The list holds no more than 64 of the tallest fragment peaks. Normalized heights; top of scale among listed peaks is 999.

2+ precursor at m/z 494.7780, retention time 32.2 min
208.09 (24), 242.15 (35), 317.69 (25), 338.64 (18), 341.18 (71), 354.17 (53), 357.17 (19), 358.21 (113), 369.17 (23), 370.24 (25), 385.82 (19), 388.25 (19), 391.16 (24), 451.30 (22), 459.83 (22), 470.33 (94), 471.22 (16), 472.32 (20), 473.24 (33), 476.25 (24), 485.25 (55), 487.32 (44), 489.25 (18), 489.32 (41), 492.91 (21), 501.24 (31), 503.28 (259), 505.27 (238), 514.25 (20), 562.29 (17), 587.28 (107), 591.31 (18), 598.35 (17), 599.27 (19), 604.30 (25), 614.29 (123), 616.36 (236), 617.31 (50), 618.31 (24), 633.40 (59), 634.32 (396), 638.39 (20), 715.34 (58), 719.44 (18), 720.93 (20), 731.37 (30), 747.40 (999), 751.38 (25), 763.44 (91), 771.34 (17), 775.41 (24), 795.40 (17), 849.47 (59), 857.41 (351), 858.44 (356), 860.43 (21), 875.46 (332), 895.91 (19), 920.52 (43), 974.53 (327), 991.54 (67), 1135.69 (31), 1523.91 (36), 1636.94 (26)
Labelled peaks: y3 +NPK at 358.21; y4 +F at 505.27; y5 +E at 634.32; y6 +I at 747.40; y7 +Q at 875.46; b2 +IQ at 242.15; y3-NH3 at 341.18; y7-NH3 at 858.44; internal EFN at 391.16
Match: IQIEFNPK
Assignment confidence: near certain, 99%
Alternatives: none close
Molecular formula: C46H73N11O13 | Measured neutral mass: 987.541 Da | Order taken from the database: N6-K8

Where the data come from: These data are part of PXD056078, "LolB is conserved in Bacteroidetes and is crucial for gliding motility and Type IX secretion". The sample is from Flavobacterium johnsoniae. For digestion, trypsin was used. The data come from timsTOF Pro.